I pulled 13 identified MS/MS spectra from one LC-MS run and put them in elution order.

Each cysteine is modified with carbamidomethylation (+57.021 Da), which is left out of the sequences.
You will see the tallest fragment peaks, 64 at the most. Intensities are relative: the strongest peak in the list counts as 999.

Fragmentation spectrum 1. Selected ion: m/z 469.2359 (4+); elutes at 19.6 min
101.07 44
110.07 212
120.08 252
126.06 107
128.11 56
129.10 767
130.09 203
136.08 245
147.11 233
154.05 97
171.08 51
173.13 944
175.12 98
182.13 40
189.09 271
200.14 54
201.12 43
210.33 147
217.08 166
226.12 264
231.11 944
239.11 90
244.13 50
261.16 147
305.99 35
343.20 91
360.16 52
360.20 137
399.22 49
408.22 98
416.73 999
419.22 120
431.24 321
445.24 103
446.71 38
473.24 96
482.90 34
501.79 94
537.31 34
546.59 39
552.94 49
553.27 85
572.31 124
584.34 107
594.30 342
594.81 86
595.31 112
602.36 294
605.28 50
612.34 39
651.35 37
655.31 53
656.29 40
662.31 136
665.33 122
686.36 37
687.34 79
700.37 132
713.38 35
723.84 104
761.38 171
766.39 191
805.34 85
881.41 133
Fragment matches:
175.12,y(1) +R
360.20,y(3) +GQ
431.24,y(4) +A
594.30,y(5) +Y
665.33,y(6) +A
766.39,y(7) +T
881.41,y(8) +D
655.31,y(12)^2
723.84,y(13)^2 +H
482.90,y(13)^3
201.12,b(2) +SI
553.27,y(10)-18^2
173.13,a(2)
101.07,immonium Q
110.07,immonium H
136.08,immonium Y
Top hit: SIQVHGENKDTAYAGQR
Conf.: 0.99
Not ruled out: none in contention
Calculated mass: 1872.9078 Da
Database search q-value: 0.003
Taxon: Clostridioides difficile

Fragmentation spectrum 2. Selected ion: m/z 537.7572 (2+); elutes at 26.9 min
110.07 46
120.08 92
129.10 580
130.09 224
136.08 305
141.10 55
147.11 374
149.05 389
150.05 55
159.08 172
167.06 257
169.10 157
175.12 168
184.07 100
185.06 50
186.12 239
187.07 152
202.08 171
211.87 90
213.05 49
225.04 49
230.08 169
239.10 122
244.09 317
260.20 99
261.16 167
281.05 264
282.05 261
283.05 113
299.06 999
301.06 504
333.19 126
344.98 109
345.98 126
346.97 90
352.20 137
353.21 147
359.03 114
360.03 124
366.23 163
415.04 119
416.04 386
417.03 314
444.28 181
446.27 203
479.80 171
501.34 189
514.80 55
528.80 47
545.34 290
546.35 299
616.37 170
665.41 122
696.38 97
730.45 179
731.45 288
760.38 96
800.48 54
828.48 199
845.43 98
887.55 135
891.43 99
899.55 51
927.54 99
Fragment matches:
147.11,y(1) +K
260.20,y(2) +I
501.34,y(4) +IQ
616.37,y(5) +D
845.43,y(7) +ND
230.08,b(2) +ND
129.10,y(1)-18
130.09,y(1)-17
213.05,b(2)-17
202.08,a(2)
Top hit: NDNDDIQIK
Conf.: 0.90
Not ruled out: none in contention
Calculated mass: 1073.4989 Da
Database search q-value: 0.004
Taxon: Clostridioides difficile

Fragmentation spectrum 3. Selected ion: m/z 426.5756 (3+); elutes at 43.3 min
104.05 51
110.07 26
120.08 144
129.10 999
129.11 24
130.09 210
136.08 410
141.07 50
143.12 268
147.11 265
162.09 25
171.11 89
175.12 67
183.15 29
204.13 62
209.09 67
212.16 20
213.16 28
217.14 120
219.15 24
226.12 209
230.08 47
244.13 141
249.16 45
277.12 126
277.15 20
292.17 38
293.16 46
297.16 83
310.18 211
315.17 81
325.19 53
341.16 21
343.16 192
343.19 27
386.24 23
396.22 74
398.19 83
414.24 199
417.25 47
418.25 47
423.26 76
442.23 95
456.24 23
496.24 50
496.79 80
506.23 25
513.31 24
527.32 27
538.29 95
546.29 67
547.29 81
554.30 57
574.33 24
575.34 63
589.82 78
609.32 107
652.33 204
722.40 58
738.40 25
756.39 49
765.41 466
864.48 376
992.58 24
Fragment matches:
147.11,y(1) +K
310.18,y(2) +Y
423.26,y(3) +L
538.29,y(4) +D
652.33,y(5) +N
765.41,y(6) +I
864.48,y(7) +V
992.58,y(8) +K
496.79,y(8)^2
554.30,y(9)^2 +D
589.82,y(10)^2 +A
171.11,b(2) +VA
414.24,b(4) +DK
513.31,b(5) +V
129.10,y(1)-18
130.09,y(1)-17
292.17,y(2)-18
396.22,b(4)-18
143.12,a(2)
386.24,a(4)
213.16,internal-VI
230.08,internal-ND
244.13,internal-DK
315.17,internal-ADK
343.16,internal-IND
442.23,internal-VIND
456.24,internal-INDL
506.23,internal-NDLY
136.08,immonium Y
Top hit: VADKVINDLYK
Conf.: 0.99
Not ruled out: none in contention
Calculated mass: 1276.7027 Da
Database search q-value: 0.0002
Taxon: Clostridioides difficile

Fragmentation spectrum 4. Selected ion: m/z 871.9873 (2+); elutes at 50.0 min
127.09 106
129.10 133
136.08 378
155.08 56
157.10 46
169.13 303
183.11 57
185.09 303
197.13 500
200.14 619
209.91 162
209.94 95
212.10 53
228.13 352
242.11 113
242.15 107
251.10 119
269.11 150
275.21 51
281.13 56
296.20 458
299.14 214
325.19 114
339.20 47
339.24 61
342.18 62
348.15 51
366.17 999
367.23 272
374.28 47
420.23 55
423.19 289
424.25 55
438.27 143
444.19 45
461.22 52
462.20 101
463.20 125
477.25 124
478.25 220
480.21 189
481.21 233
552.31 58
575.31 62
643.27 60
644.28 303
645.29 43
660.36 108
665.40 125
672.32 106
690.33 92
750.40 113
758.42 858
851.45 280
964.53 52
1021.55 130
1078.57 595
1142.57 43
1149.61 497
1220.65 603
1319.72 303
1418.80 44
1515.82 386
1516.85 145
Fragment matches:
275.21,y(2) +KK
374.28,y(3) +V
750.40,y(7)
851.45,y(8) +T
964.53,y(9) +I
1021.55,y(10) +G
1078.57,y(11) +G
1149.61,y(12) +A
575.31,y(12)^2
1220.65,y(13) +A
1319.72,y(14) +V
660.36,y(14)^2
758.42,y(16)^2 +PV
228.13,b(2) +NI
325.19,b(3) +P
424.25,b(4) +V
665.40,b(7) +VAA
129.10,y(1)-18
200.14,a(2)
169.13,internal-PV-28
197.13,internal-PV
242.15,internal-VAA
296.20,internal-PVV
367.23,internal-PVVA
438.27,internal-PVVAA
Top hit: NIPVVAAGGITSSSDVKK
Conf.: 0.99
Not ruled out: none in contention
Calculated mass: 1741.9574 Da
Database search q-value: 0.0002
Taxon: Clostridioides difficile

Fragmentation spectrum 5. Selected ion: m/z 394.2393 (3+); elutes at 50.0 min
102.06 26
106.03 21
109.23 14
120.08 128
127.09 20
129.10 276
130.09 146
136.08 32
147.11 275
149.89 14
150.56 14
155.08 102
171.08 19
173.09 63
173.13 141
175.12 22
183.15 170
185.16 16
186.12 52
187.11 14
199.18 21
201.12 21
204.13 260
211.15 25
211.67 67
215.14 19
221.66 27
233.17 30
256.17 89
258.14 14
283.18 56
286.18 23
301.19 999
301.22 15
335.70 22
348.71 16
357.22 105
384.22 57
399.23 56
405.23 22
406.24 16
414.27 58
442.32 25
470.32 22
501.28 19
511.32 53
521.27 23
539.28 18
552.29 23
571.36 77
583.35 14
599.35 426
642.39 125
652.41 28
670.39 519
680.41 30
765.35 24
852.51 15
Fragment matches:
147.11,y(1) +K
204.13,y(2) +G
301.19,y(3) +P
414.27,y(4) +I
511.32,y(5) +P
256.17,y(5)^2
201.12,b(2) +SI
357.22,b(3) +R
599.35,b(5) +IE
670.39,b(6) +A
335.70,b(6)^2
384.22,b(7)^2 +P
129.10,y(1)-18
130.09,y(1)-17
186.12,y(2)-18
187.11,y(2)-17
283.18,y(3)-18
173.13,a(2)
571.36,a(5)
642.39,a(6)
127.09,internal-PG-28
155.08,internal-PG
183.15,internal-PI-28
211.15,internal-PI
102.06,immonium E
Top hit: SIRIEAPIPGK
Conf.: 0.99
Not ruled out: none in contention
Calculated mass: 1179.6976 Da
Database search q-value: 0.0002
Taxon: Clostridioides difficile

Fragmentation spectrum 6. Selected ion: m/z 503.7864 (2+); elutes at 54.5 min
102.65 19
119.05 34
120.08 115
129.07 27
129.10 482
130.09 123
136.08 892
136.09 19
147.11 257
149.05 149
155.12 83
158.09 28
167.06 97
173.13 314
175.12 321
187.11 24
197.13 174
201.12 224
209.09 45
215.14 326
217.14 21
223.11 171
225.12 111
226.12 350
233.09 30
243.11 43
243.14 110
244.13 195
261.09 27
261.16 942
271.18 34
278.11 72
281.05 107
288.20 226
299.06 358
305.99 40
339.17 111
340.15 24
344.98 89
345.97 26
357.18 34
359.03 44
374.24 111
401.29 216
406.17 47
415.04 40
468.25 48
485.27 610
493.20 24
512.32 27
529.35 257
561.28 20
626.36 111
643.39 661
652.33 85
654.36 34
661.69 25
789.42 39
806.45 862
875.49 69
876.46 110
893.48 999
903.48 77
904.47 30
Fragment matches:
175.12,y(1) +R
288.20,y(2) +L
401.29,y(3) +I
529.35,y(4) +Q
643.39,y(5) +N
806.45,y(6) +Y
893.48,y(7) +S
201.12,b(2) +LS
158.09,y(1)-17
271.18,y(2)-17
512.32,y(4)-17
626.36,y(5)-17
789.42,y(6)-17
876.46,y(7)-17
173.13,a(2)
243.11,internal-NQ
278.11,internal-YN
406.17,internal-YNQ
136.08,immonium Y
Top hit: LSYNQILR
Conf.: 0.99
Not ruled out: none in contention
Calculated mass: 1005.5607 Da
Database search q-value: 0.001
Taxon: Clostridioides difficile

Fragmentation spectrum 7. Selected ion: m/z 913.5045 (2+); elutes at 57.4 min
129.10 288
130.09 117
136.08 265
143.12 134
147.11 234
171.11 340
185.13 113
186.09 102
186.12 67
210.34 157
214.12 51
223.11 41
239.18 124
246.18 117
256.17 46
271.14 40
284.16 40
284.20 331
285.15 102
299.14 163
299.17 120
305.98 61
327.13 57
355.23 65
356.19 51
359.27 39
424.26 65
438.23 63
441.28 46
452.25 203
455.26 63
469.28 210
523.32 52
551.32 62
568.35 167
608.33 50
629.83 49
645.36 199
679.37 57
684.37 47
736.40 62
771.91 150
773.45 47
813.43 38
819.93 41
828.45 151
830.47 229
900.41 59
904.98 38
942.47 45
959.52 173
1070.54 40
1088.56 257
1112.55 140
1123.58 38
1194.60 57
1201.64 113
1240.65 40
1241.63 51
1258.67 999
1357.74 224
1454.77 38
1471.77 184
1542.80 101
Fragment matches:
147.11,y(1) +K
246.18,y(2) +V
359.27,y(3) +L
645.36,y(6) +GND
773.45,y(7) +K
830.47,y(8) +G
959.52,y(9) +E
1088.56,y(10) +E
1201.64,y(11) +L
1258.67,y(12) +G
629.83,y(12)^2
1357.74,y(13) +V
679.37,y(13)^2
1471.77,y(14) +N
736.40,y(14)^2
1542.80,y(15) +A
771.91,y(15)^2
828.45,y(16)^2 +L
171.11,b(2) +VA
284.20,b(3) +L
355.23,b(4) +A
469.28,b(5) +N
568.35,b(6) +V
129.10,y(1)-18
130.09,y(1)-17
1070.54,y(10)-18
1240.65,y(12)-18
1241.63,y(12)-17
819.93,y(16)-17^2
452.25,b(5)-17
551.32,b(6)-17
608.33,b(7)-17
143.12,a(2)
441.28,a(5)
904.98,p-17^2
185.13,internal-AL
186.09,internal-AN
186.12,internal-GK
214.12,internal-NV
256.17,internal-ALA
271.14,internal-NVG
285.15,internal-ANV
299.17,internal-LAN
Top hit: VALANVGLEEGKGNDLVK
Conf.: 0.99
Not ruled out: none in contention
Calculated mass: 1824.9945 Da
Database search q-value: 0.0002
Taxon: Clostridioides difficile

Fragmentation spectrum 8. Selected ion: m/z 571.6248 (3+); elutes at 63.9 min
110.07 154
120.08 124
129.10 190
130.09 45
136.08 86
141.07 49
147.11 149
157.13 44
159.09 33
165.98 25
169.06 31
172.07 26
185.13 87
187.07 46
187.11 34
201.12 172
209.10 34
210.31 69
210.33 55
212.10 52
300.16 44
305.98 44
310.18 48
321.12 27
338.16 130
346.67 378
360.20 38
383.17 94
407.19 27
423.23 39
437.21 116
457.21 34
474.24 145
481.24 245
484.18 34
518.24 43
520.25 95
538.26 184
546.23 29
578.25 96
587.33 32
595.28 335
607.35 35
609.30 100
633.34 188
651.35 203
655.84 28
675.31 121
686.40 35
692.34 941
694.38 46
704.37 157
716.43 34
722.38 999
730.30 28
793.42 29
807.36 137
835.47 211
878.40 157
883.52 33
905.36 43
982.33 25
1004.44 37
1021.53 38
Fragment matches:
147.11,y(1) +K
310.18,y(2) +Y
481.24,y(4) +GN
595.28,y(5) +N
692.34,y(6) +P
346.67,y(6)^2
807.36,y(7) +D
878.40,y(8) +A
300.16,b(3) +DIA
437.21,b(4) +H
538.26,b(5) +T
651.35,b(6) +L
722.38,b(7) +A
835.47,b(8) +L
1021.53,b(10) +AD
129.10,y(1)-18
130.09,y(1)-17
407.19,y(3)-17
578.25,y(5)-17
675.31,y(6)-17
338.16,y(6)-17^2
520.25,b(5)-18
633.34,b(6)-18
704.37,b(7)-18
201.12,a(2)
157.13,internal-IA-28
172.07,internal-NG
185.13,internal-IA
187.07,internal-AD
209.10,internal-AH
212.10,internal-PN
383.17,internal-PNGN
423.23,internal-IAHT
110.07,immonium H
136.08,immonium Y
Top hit: DIAHTLALADPNGNYK
Conf.: 0.98
Not ruled out: none in contention
Calculated mass: 1711.8529 Da
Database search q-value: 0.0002
Taxon: Clostridioides difficile

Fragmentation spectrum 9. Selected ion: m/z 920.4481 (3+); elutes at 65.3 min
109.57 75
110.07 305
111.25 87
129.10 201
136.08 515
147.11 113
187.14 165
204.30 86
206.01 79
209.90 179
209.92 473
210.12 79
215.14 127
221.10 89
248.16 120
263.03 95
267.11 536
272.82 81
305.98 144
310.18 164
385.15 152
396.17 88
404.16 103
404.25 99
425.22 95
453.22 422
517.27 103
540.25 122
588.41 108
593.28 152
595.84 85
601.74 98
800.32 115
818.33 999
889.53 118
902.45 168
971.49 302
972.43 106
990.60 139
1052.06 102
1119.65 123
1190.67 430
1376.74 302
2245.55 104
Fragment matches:
147.11,y(1) +K
248.16,y(2) +T
588.41,y(5) +KVL
889.53,y(8) +SVD
990.60,y(9) +T
1119.65,y(10) +E
1190.67,y(11) +A
595.84,y(11)^2
1376.74,y(13) +SV
971.49,y(18)^2
267.11,b(2) +HE
818.33,b(7)
129.10,y(1)-18
396.17,b(3)-18
800.32,b(7)-18
601.74,b(11)-18^2
187.14,internal-LT-28
215.14,internal-LT
110.07,immonium H
136.08,immonium Y
Top hit: HEFTTSDPGM(+15.99)TYSVAETSVDKVLTK
Conf.: 0.90
Not ruled out: none in contention
Calculated mass: 2758.3007 Da
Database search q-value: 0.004
Taxon: Clostridioides difficile

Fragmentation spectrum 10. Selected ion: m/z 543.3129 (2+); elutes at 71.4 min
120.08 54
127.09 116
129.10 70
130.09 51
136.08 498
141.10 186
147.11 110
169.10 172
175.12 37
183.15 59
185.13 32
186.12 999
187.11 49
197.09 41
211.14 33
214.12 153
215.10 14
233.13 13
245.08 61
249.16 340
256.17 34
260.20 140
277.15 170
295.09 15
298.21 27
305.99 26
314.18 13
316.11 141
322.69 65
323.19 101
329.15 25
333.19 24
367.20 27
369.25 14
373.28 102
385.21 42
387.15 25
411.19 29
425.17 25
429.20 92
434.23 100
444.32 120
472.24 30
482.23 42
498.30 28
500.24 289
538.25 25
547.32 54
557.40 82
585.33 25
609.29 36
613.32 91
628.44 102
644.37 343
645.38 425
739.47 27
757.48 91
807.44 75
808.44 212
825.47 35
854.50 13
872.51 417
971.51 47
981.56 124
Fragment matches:
147.11,y(1) +K
260.20,y(2) +L
373.28,y(3) +I
444.32,y(4) +A
557.40,y(5) +L
628.44,y(6) +A
757.48,y(7) +E
872.51,y(8) +D
214.12,b(2) +NV
329.15,b(3) +D
129.10,y(1)-18
130.09,y(1)-17
739.47,y(7)-18
854.50,y(8)-18
197.09,b(2)-17
186.12,a(2)
256.17,internal-ALA
298.21,internal-LAI
316.11,internal-DEA
369.25,internal-ALAI
385.21,internal-EALA
429.20,internal-DEAL
Top hit: NVDEALAILK
Conf.: 0.99
Not ruled out: none in contention
Calculated mass: 1084.6128 Da
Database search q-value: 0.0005
Taxon: Clostridioides difficile

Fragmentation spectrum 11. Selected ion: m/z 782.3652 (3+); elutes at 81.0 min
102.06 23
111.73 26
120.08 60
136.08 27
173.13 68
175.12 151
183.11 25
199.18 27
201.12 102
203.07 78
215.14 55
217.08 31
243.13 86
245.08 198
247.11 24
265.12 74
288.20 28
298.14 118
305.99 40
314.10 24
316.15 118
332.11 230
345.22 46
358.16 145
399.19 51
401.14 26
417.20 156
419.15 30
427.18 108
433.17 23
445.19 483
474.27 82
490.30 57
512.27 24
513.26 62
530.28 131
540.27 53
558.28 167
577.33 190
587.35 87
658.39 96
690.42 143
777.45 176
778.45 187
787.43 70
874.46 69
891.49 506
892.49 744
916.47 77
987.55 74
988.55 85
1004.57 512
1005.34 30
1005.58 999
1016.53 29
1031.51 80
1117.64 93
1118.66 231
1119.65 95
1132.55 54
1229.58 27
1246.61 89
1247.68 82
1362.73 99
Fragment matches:
175.12,y(1) +R
345.22,y(3) +VA
474.27,y(4) +E
587.35,y(5) +L
658.39,y(6) +A
787.43,y(7) +E
916.47,y(8) +E
1031.51,y(9) +D
1132.55,y(10) +T
1229.58,y(11)-17
419.15,b(4)-18
102.06,a(1)
265.12,a(2)
120.08,immonium F
136.08,immonium Y
Top hit: EYSGVDFSTINTDEEALEVAR
Conf.: 0.90
Not ruled out: none in contention
Calculated mass: 2344.0707 Da
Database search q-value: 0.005
Taxon: Clostridioides difficile

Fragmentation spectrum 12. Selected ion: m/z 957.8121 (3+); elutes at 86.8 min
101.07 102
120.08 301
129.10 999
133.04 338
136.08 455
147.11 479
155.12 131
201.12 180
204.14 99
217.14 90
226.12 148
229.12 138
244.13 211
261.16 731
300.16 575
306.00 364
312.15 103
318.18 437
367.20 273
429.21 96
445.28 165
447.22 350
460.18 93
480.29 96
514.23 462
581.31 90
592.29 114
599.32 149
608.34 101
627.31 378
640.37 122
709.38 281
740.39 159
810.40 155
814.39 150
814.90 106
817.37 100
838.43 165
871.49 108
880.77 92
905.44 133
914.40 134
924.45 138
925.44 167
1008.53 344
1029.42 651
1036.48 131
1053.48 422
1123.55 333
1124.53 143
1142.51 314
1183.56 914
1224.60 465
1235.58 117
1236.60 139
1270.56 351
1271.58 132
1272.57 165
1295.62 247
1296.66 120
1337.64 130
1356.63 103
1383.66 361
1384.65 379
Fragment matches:
147.11,y(1) +K
204.14,y(2) +G
261.16,y(3) +G
445.28,y(5) +AI
608.34,y(6) +Y
709.38,y(7) +T
838.43,y(8) +E
1008.53,y(10) +GL
1123.55,y(11) +D
1224.60,y(12) +T
244.13,b(2) +DK
640.37,b(6)
129.10,y(1)-18
226.12,b(2)-18
300.16,internal-GLE
120.08,immonium F
136.08,immonium Y
Top hit: DKSPIVLTDGNTTSFATDGLETYAIGGK
Conf.: 0.90
Not ruled out: none in contention
Calculated mass: 2870.4185 Da
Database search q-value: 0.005
Taxon: Clostridioides difficile

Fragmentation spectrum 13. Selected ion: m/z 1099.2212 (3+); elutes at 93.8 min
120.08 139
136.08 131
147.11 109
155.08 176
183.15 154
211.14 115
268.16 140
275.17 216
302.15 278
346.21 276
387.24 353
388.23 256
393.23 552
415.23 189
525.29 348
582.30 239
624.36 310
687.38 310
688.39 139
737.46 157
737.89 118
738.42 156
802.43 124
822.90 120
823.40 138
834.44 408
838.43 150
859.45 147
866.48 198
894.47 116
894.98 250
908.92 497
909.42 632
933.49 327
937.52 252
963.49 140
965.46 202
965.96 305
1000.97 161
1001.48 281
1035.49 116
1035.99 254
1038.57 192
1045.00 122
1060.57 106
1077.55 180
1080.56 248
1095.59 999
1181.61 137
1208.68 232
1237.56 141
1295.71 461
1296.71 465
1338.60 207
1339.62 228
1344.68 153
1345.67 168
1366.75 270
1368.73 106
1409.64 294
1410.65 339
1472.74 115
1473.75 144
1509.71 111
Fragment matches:
388.23,y(4)
525.29,y(5) +H
624.36,y(6) +V
866.48,y(8) +EI
937.52,y(9) +A
1038.57,y(10) +T
1095.59,y(11) +G
1208.68,y(12) +I
1295.71,y(13) +S
1366.75,y(14) +A
393.23,b(3) +RVH
933.49,b(8)
1080.56,b(9) +F
1181.61,b(10) +T
1344.68,b(11) +Y
1472.74,b(12) +Q
822.90,b(14)^2 +GD
908.92,b(16)^2 +GD
965.46,b(17)^2 +L
1000.97,b(18)^2 +A
120.08,b(2)-17^2
582.30,b(10)-18^2
1035.49,b(19)-18^2
1035.99,b(19)-17^2
136.08,immonium Y
823.40,b(14)^2 isotope
909.42,b(16)^2 isotope
965.96,b(17)^2 isotope
1001.48,b(18)^2 isotope
1296.71,y(13) isotope
1473.75,b(12) isotope
Top hit: RVHPENTVFTYQGDGDLASIGTAEIVHAAAR
Conf.: 0.99
Not ruled out: none in contention
Calculated mass: 3294.6382 Da
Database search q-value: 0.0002
Taxon: Clostridioides difficile

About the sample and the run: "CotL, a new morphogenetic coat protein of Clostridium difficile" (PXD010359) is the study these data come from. Organism(s): Clostridioides difficile 630. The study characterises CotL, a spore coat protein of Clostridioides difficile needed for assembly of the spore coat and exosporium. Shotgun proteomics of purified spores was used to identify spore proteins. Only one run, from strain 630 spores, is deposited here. Conditions of this sample: strain: 630; material: spores; extract: total spore proteins, urea 8 M. The protease here was trypsin. Fragment spectra were generated by HCD and measured on Q Exactive HF.